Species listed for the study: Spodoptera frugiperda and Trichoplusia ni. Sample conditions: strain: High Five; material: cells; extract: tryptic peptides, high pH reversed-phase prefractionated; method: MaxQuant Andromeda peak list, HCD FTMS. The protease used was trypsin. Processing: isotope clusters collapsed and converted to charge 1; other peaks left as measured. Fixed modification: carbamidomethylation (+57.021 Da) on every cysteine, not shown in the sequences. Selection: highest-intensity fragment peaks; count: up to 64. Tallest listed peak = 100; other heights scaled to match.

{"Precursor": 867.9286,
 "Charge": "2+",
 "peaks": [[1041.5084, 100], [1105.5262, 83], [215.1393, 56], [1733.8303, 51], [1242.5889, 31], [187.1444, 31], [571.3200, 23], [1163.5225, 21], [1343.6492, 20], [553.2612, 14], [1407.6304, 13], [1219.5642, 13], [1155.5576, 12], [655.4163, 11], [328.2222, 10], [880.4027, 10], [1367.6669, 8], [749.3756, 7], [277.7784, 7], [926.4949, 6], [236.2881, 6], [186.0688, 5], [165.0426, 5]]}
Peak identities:
749.3756	y6+
880.4027	y7+ +M
1105.5262	y9+ +PQ
553.2612	y9++
1219.5642	y10+ +N
1407.6304	y12+ +TS
215.1393	b2+ +TL
328.2222	b3+ +I
1155.5576	y10-CH4SO+
1242.5889	y11-CH4SO+
187.1444	a2+
Assignment: TLITSNPQMQDLM[Oxidation]AR
Est. probability: 70%
Alternatives: TLITSNPQM[Oxidation]QDLMAR (confidence 20%)